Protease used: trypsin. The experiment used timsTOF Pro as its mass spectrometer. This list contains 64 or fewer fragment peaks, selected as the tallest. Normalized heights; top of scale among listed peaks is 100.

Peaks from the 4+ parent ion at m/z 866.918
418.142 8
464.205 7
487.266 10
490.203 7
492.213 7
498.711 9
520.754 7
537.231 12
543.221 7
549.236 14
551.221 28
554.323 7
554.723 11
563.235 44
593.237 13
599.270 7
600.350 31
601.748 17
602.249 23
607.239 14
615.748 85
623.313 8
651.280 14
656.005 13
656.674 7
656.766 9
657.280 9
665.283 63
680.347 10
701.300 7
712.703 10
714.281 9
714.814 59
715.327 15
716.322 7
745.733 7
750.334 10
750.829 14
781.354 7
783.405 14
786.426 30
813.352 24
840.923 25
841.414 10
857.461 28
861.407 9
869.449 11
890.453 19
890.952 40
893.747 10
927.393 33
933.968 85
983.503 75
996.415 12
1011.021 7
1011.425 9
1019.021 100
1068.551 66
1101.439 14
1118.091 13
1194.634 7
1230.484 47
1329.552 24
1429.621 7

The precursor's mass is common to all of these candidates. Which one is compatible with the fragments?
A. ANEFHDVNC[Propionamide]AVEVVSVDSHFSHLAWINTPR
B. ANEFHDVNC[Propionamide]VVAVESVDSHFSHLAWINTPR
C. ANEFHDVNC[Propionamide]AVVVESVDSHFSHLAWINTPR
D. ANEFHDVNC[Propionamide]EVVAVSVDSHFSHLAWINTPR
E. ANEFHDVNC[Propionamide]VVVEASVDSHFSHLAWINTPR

D fits best. Ion types: b and y; matched: 19 for A, 16 for B, 16 for C, 29 for D and 16 for E.

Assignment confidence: 99%
Fragment matches: 1019.021 y18++ | 615.748 b10++ | 933.968 y16++ | 983.503 y17++ | 1068.551 y19++ | 665.283 b11++ | 714.814 b12++ | 1230.484 b10 | 927.393 b8 | 600.350 y5 | 786.426 y6 | 551.221 b9++ | 857.461 y7 | 840.923 y14++ | 813.352 b7 | 1329.552 b11 | 890.453 y15++ | 783.405 y13++ | 1101.439 b9 | 607.239 b10-NH3++ | 750.829 b13++ iso1 | 1118.091 y20++ | 656.005 y17+++ | 712.703 y19+++ | 750.334 b13++ | 893.747 b24+++ | 487.266 y4 | 714.281 b6 | 656.766 b11-NH3++ | 418.142 int(NC[Propionamide]E) | 464.205 b8++ | 745.733 y20+++ | 1194.634 y10